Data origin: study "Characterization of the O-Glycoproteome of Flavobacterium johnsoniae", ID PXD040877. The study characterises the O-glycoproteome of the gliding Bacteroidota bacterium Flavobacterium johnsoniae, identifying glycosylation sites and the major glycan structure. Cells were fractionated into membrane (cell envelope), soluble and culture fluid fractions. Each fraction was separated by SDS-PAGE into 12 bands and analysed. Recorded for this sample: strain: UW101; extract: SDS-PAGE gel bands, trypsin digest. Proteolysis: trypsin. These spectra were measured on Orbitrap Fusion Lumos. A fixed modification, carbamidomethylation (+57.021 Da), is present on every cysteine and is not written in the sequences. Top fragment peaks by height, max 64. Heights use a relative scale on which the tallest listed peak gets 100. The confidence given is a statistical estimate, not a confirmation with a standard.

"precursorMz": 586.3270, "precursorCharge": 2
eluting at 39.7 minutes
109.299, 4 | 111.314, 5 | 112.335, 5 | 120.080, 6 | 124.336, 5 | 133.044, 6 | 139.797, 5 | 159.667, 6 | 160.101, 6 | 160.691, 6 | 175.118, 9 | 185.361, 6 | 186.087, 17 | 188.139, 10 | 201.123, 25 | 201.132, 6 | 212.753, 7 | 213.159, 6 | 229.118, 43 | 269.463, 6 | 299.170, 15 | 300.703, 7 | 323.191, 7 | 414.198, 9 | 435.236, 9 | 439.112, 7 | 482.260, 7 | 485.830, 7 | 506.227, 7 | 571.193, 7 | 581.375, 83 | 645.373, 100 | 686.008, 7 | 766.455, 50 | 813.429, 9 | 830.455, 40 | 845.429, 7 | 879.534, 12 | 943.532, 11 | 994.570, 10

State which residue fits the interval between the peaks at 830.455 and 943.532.
The step is 113.077; leucine or isoleucine (L/I) has residue mass 113.084 and matches it.

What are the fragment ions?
{"y1": 175.118, "y3": 435.236, "y5": 645.373, "y5++": 323.191, "y7": 830.455, "y8": 943.532, "b2": 229.118, "y5-CH4SO": 581.375, "y7-CH4SO": 766.455, "y7-NH3": 813.429, "y8-CH4SO": 879.534, "y9-CH4SO": 994.570, "a2": 201.123, "int GQ": 186.087, "int IGQ": 299.170, "int DIGQ": 414.198}

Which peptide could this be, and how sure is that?
LDIGQPLLM[+15.9949]R
Confidence: secure